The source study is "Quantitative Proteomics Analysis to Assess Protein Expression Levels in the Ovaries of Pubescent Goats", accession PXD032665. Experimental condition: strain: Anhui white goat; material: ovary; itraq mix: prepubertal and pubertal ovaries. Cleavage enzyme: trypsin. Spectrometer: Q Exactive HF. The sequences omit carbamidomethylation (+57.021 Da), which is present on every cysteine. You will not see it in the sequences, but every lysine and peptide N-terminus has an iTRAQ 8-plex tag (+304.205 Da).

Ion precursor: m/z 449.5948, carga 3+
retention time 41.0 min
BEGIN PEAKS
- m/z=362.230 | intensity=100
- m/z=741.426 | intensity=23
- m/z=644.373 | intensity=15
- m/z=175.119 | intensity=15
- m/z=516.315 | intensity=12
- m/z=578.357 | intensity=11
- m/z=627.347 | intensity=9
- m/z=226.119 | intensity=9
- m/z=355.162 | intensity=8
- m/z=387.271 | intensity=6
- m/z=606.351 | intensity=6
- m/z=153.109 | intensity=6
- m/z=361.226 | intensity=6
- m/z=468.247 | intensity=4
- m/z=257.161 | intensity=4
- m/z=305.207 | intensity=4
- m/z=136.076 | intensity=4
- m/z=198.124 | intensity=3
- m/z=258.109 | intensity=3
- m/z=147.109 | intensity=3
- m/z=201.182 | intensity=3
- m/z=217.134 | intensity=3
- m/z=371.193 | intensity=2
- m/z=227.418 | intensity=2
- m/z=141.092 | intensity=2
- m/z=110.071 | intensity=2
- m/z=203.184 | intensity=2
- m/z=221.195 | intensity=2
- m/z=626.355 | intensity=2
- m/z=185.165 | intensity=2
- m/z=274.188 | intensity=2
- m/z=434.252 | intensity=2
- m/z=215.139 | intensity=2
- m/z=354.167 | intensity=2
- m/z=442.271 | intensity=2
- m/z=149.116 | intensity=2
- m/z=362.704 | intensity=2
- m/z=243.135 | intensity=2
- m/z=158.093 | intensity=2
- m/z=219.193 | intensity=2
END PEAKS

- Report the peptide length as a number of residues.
  Residues: 9.

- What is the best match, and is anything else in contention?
  GPFPQELVR
Assignment confidence: 99%

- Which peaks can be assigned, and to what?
  175.119 y1 +R | 274.188 y2 +V | 387.271 y3 +L | 516.315 y4 +E | 644.373 y5 +Q | 741.426 y6 +P | 362.230 b1 +G | 606.351 b3 +PF | 158.093 y1-NH3 | 257.161 y2-NH3 | 627.347 y5-NH3 | 362.704 y6-NH3^2+ | 578.357 a3 | 198.124 internal PQ-CO | 215.139 internal EL-CO | 226.119 internal PQ | 243.135 internal EL | 258.109 internal QE | 355.162 internal PQE | 371.193 internal QEL | 468.247 internal PQEL

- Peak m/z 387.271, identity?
  The signal at m/z 387.271 is annotated y3: the last 3 residues (LVR), charge 1+.

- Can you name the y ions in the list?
  y1, y2, y3, y4, y5 and y6.

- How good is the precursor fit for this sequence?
  Taking 449.5960 as the calculated m/z, the error equals -2.6 ppm.